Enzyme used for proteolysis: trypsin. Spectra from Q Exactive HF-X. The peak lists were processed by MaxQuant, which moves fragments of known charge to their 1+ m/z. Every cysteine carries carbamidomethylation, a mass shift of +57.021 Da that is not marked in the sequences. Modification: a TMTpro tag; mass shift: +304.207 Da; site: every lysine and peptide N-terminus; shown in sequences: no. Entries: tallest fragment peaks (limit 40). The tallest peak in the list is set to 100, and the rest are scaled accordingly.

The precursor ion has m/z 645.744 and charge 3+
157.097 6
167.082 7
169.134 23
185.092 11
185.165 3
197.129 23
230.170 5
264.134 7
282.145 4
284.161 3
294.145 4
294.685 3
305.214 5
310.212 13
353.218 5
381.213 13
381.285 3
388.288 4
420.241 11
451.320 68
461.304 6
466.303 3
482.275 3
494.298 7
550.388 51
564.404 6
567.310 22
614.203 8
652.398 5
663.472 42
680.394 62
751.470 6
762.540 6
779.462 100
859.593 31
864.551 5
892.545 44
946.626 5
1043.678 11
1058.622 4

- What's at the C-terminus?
  The residue is lysine (K).

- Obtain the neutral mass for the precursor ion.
  1934.210 Da, found by subtracting 1.00728 from the m/z and multiplying the difference by 3.

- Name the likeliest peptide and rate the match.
  DFLVIPSPVLVK (0.99)

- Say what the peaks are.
  451.320 -> y1, 550.388 -> y2, 663.472 -> y3, 762.540 -> y4, 859.593 -> y5, 946.626 -> y6, 1043.678 -> y7, 420.241 -> b1, 567.310 -> b2, 680.394 -> b3, 779.462 -> b4, 892.545 -> b5, 1058.622 -> b7-H2O, 652.398 -> a3, 751.470 -> a4, 864.551 -> a5, 157.097 -> int PS-CO, 167.082 -> int PS-H2O, 169.134 -> int PV-CO, 185.092 -> int PS, 197.129 -> int PV, 264.134 -> int PSP-H2O, 282.145 -> int PSP, 284.161 -> int SPV, 310.212 -> int VIP, 381.213 -> int PSPV, 494.298 -> int PSPVL, 305.214 -> tag ion

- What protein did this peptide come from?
  Phosphatidylinositol 4-kinase alpha (PI4KA, A0A9F2R7P3), residues 451 to 462.

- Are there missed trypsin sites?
  Zero missed sites.